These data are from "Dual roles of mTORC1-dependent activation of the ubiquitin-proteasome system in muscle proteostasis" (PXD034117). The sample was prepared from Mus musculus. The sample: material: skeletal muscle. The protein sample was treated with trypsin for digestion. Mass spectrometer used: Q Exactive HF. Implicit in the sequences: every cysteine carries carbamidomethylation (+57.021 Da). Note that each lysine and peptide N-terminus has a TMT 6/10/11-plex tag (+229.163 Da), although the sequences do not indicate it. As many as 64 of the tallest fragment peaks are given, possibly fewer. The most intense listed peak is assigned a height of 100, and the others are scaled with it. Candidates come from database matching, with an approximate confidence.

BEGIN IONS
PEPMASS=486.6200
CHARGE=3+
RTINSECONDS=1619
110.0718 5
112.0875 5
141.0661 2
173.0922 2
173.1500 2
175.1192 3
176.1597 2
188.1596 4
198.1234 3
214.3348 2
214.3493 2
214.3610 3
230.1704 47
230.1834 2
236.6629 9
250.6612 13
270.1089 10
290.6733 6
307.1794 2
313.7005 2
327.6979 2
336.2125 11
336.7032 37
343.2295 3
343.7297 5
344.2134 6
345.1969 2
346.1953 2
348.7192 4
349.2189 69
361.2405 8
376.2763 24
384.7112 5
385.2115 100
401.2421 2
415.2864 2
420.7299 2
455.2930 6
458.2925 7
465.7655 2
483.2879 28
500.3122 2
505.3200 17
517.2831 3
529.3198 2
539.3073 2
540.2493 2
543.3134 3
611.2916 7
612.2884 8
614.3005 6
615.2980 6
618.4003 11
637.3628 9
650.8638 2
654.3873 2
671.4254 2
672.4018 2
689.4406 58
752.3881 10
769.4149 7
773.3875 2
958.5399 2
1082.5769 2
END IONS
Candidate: NRPGN[Deamidated]ALEK
Est. probability: 99%
Mods: deamidation on N5
Formula: C57[13C]8H110N16[15N]2O19
Calculated monoisotopic mass: 1456.8404 Da
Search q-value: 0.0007
Measured neutral mass: 1456.838 Da
Fragment annotation: immonium R-NH3 = 112.0875 | tag ion = 230.1704 | b2++ = 250.6612 | internal-PGN[Deamidated] = 270.1089 | b3-NH3++ = 290.6733 | b4++ = 327.6979 | b1 = 344.2134 | y1 = 376.2763 | b5++ = 385.2115 | b6++ = 420.7299 | b2-NH3 = 483.2879 | b2 = 500.3122 | y2 = 505.3200 | y3 = 618.4003 | b4-NH3 = 637.3628 | b4 = 654.3873 | y4-H2O = 671.4254 | y4 = 689.4406 | b5-NH3 = 752.3881 | b5 = 769.4149 | y7 = 958.5399 | b8 = 1082.5769